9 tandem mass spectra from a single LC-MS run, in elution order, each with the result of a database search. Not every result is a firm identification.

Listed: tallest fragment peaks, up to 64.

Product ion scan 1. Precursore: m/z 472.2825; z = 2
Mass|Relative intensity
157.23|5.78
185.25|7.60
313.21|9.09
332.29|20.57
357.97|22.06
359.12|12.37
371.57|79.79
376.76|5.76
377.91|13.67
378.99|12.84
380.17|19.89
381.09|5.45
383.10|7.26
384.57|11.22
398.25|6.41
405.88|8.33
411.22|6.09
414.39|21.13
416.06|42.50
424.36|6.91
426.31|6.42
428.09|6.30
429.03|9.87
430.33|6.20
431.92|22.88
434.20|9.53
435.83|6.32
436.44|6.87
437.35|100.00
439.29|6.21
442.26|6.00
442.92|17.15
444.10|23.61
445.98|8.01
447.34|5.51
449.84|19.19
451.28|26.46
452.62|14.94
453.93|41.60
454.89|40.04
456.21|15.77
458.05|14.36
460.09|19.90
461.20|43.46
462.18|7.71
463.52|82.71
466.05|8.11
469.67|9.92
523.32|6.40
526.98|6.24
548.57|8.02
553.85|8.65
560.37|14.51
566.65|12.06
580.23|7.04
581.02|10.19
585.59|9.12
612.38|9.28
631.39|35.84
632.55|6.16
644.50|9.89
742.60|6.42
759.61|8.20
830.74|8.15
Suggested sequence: IAQAVEK[Carbamidomethyl]K
Confidence in the match: likely
Neutral mass: 942.550 Da
Explained peaks: 157.23 a2; 185.25 b2; 313.21 b3; 332.29 y2; 416.06 y7 2+; 461.20 y3; 462.18 y3 isotope; 463.52 prec-H2O 2+; 560.37 y4; 612.38 b6; 631.39 y5; 632.55 y5 isotope; 759.61 y6; 830.74 y7

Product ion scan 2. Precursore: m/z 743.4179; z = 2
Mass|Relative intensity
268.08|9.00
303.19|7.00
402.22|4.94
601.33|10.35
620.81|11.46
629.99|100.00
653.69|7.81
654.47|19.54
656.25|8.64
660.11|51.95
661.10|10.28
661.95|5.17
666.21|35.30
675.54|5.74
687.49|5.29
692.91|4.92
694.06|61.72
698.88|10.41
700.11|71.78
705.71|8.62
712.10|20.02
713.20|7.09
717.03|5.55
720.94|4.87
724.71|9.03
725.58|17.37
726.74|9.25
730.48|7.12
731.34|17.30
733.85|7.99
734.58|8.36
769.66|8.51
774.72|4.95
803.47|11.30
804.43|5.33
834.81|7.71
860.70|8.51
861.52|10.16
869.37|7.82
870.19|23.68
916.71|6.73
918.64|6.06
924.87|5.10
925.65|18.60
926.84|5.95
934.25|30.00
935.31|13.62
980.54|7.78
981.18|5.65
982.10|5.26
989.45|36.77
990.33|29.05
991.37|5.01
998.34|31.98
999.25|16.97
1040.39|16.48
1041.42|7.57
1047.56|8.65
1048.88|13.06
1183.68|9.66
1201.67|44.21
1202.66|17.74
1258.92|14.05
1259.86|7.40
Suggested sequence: VK[Carbamidomethyl]PDKSGVVTDGVK
Confidence in the match: toss-up
Could also be: VKPD[Carbamidomethyl]KSGVVTDGVK (long shot); [Carbamidomethyl]-VKPDKSGVVTDGVK (long shot)
The doubt is over which residue is modified.
Neutral mass: 1484.821 Da
Explained peaks for the first candidate: 268.08 b2-NH3; 303.19 y3; 601.33 y12 2+ or y6-NH3; 620.81 b12 2+; 694.06 y13 2+; 712.10 b6; 713.20 b6 isotope; 734.58 prec-H2O 2+; 861.52 y9; 989.45 y10; 990.33 y10 isotope; 1183.68 b11; 1201.67 y12; 1202.66 y12 isotope

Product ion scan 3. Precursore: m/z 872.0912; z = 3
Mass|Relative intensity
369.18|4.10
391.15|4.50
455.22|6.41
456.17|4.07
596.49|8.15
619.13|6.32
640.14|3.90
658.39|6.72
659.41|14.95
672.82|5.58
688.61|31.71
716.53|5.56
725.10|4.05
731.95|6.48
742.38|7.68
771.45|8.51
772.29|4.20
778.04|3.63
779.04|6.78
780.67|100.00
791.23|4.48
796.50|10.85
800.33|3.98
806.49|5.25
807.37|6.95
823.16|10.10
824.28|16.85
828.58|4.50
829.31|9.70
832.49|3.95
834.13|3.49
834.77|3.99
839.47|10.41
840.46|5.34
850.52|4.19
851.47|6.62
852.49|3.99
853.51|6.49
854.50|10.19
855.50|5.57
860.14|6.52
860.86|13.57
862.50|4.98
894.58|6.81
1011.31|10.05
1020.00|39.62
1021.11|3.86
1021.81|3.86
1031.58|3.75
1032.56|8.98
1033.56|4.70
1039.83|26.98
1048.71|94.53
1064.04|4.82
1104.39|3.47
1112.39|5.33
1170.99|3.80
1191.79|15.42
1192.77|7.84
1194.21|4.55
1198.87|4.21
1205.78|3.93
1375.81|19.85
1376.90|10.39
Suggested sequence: GEVGMMGYPGTTGPPGLPGKPGSQGQR via the M+1 peak
Confidence in the match: toss-up
Neutral mass: 2613.252 Da (M+1 peak)
Explained peaks: 640.14 y13 2+; 659.41 b14-H2O 2+; 688.61 y14 2+; 807.37 b8-H2O; 839.47 y8-H2O; 850.52 b18 2+; 1011.31 y10 or b22-H2O 2+; 1020.00 b22 2+; 1375.81 y14; 1376.90 y14 isotope

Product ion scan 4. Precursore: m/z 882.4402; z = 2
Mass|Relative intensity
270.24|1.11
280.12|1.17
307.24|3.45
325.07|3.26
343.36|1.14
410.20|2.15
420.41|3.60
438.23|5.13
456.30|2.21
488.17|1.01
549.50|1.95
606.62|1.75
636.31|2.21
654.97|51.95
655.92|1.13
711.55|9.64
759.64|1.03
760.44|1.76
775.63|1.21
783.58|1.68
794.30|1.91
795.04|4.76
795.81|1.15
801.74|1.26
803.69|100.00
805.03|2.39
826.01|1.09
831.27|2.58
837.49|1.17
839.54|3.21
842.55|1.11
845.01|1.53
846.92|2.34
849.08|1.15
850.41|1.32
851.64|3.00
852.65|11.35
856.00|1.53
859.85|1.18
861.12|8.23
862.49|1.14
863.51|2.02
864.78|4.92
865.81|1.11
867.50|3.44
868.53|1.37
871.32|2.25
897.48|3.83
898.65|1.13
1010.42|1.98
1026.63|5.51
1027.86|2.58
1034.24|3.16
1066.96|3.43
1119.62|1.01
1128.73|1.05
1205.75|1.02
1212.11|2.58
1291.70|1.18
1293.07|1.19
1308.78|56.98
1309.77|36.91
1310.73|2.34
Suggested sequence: SAPSIPK[Carbamidomethyl]ENFSC[Carbamidomethyl]LTR
Confidence in the match: likely
Neutral mass: 1762.866 Da
Explained peaks: 325.07 b4-H2O; 438.23 b5-H2O; 456.30 b5; 636.31 y5; 654.97 y10 2+; 711.55 y11 2+; 803.69 y13 2+; 867.50 b8; 868.53 b8 isotope; 897.48 y7; 898.65 y7 isotope; 1026.63 y8; 1308.78 y10; 1309.77 y10 isotope

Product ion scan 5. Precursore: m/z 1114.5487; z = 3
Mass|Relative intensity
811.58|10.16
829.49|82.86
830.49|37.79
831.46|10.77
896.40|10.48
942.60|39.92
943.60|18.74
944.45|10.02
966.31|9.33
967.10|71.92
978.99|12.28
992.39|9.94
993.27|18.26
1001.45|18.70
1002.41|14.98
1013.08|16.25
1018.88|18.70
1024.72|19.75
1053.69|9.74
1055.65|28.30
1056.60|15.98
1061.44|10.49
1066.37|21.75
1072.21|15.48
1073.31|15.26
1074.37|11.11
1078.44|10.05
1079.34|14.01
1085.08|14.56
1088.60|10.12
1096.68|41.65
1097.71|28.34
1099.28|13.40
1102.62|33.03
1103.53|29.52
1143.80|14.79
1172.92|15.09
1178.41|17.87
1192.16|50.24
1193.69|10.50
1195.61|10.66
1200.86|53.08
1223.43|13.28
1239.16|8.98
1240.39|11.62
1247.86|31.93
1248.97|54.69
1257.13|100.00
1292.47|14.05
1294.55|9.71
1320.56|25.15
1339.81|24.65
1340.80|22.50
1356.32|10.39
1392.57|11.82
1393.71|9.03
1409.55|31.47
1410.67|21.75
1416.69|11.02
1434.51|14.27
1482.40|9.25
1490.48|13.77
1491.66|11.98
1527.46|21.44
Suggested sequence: unknown
Neutral mass: 3340.624 Da

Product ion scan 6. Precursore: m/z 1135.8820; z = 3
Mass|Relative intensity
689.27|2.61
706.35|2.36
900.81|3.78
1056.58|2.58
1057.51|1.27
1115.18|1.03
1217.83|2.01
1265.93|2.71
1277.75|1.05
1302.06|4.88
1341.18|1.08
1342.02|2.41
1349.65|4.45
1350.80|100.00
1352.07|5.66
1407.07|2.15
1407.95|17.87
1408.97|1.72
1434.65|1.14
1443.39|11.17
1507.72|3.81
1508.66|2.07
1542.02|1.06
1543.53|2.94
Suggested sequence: C[Carbamidomethyl]C[Carbamidomethyl]AEANPPAC[Carbamidomethyl]YGTVLAEFQ[Deamidated]PLVEEPKNLVK
Confidence in the match: toss-up
Could also be: C[Carbamidomethyl]C[Carbamidomethyl]AEANPPAC[Carbamidomethyl]YGTVLAEFQPLVEEPKN[Deamidated]LVK (long shot)
The doubt is over which residue is modified.
Neutral mass: 3404.624 Da
Explained peaks for the first candidate: 706.35 b6; 1056.58 y19 2+; 1265.93 y11; 1342.02 y24-H2O 2+; 1350.80 y24 2+; 1407.95 y25 2+; 1443.39 y26 2+; 1507.72 y27 2+; 1542.02 y13; 1543.53 y28 2+

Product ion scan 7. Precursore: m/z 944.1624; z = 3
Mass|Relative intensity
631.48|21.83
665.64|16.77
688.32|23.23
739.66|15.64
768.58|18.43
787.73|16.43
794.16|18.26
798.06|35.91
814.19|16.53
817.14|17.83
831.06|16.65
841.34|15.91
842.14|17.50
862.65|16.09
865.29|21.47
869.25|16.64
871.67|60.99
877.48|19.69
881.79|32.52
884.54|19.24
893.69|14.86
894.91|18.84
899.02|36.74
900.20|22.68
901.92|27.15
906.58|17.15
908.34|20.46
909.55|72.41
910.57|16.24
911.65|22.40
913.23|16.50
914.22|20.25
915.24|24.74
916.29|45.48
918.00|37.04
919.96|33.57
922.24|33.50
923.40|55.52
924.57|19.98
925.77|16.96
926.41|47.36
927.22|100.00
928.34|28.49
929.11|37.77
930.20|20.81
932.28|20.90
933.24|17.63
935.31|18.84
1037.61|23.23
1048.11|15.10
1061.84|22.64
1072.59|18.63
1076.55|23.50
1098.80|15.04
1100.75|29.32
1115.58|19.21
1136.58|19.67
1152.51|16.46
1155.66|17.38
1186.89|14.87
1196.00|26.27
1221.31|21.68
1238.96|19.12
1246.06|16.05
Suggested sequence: no peptide assigned
Neutral mass: 2829.465 Da

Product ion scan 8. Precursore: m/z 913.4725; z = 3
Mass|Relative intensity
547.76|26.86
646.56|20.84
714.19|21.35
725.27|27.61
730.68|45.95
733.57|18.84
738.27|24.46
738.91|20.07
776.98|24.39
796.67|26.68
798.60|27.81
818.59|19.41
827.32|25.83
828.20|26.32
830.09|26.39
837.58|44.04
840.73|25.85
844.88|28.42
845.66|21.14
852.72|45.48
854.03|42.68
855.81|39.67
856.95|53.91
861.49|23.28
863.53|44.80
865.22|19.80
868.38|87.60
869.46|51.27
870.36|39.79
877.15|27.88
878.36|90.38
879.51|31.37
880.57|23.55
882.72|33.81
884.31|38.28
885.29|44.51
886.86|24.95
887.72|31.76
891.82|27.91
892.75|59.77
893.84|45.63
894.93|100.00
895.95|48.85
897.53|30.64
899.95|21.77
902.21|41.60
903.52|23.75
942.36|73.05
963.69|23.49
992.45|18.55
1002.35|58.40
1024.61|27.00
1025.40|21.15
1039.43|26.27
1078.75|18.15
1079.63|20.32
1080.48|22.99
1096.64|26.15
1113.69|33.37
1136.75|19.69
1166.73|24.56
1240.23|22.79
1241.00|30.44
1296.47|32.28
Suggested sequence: GQLTIDQVFPYPSVLSEEQAQFLK via the M+1 peak
Confidence in the match: toss-up
Neutral mass: 2737.396 Da (M+1 peak)
Explained peaks: 646.56 y11 2+; 830.09 b15 2+; 863.53 y7; 868.38 y15 2+; 942.36 y16 2+; 992.45 y8; 1079.63 y9; 1296.47 b23 2+

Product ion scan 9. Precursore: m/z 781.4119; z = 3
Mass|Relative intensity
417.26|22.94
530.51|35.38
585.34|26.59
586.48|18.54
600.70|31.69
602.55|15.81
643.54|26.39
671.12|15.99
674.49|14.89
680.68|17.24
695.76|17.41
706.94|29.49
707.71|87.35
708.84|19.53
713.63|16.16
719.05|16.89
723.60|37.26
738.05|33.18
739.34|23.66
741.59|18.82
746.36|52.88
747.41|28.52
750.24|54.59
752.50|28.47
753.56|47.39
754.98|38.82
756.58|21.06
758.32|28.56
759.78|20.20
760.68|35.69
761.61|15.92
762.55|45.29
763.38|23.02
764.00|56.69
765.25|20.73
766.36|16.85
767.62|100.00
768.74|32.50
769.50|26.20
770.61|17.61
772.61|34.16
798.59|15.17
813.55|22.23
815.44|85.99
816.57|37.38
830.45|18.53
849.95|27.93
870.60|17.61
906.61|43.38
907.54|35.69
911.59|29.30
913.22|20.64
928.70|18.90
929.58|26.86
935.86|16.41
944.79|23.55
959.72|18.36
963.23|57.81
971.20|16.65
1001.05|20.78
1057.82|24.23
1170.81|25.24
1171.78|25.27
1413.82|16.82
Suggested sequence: no confident match
Neutral mass: 2341.214 Da

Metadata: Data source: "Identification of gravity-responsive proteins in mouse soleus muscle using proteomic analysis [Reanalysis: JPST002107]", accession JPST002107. The sample analysed here came from Mus musculus. Soleus muscle proteins, apparently split into soluble and insoluble fractions, tryptic digestion, LC-MS/MS data-dependent acquisition on LTQ Orbitrap Elite; Mascot search against UniProt, 1% FDR; label-free quantification in Progenesis. Enzyme: trypsin. For these measurements the instrument was LTQ Orbitrap Elite and fragmentation was done by CID. Fragment masses are of low resolution, good to about 0.5 m/z.